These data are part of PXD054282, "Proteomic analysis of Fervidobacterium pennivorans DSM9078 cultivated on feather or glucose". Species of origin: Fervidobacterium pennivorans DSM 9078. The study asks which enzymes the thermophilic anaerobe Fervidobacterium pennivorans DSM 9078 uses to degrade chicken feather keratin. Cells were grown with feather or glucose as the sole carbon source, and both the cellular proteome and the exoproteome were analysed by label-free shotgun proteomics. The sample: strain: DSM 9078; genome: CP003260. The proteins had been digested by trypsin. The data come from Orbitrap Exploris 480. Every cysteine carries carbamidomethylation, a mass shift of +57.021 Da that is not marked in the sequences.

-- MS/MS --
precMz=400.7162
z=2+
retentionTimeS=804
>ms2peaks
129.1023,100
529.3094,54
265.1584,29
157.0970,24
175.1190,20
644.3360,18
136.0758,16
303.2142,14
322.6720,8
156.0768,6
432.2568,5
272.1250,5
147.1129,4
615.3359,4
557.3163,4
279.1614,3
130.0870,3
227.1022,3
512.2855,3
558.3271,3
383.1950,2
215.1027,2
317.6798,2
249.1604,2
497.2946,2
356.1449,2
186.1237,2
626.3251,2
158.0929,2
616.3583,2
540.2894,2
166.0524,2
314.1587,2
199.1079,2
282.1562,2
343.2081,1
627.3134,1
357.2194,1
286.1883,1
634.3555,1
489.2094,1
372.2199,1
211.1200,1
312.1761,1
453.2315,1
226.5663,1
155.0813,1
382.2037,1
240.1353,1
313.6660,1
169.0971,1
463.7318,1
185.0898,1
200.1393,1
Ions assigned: 175.1190 y1 +R | 303.2142 y2 +K | 432.2568 y3 +E | 529.3094 y4 +P | 265.1584 y4++ | 644.3360 y5 +D | 322.6720 y5++ | 157.0970 b2 +GV | 272.1250 b3 +D | 158.0929 y1-NH3 | 286.1883 y2-NH3 | 512.2855 y4-NH3 | 627.3134 y5-NH3 | 314.1587 y5-NH3++ | 129.1023 a2 | 199.1079 PE-CO internal | 215.1027 VD internal | 227.1022 PE internal
Proposed peptide: GVDPEKR - secure, 98%
Modified residues: none; Chemical formula: C33H57N11O12; Share of listed intensity explained: 78%; Bonds covered: 5 of 6; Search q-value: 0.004; From protein: Small ribosomal subunit protein uS13 (rpsM, H9UD72); Position in protein: 38-44; Measured neutral mass: 799.418 Da; Termini: one end was not made by the enzyme